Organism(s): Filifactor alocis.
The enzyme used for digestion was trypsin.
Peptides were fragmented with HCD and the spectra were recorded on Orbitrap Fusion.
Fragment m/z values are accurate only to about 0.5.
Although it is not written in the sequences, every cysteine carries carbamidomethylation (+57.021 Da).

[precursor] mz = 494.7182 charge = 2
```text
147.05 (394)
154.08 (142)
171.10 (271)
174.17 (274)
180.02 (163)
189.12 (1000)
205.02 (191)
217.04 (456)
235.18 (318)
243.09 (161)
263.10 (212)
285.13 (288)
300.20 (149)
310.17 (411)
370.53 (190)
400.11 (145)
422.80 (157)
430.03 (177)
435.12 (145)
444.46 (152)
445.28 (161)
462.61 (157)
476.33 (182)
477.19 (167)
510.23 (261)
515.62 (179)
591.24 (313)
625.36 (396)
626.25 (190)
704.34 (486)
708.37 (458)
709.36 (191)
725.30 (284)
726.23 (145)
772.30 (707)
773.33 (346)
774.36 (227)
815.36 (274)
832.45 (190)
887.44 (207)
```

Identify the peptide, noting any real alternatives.
- SEM[Oxidation]DSLYK (0.99)

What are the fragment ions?
a(2) (189.12) | y(6) (772.30) | b(2) (217.04) | y(2) (310.17) | y(5) (625.36) | y(1) (147.05) | y(6) isotope (773.33) | y(4) (510.23) | y(5) isotope (626.25)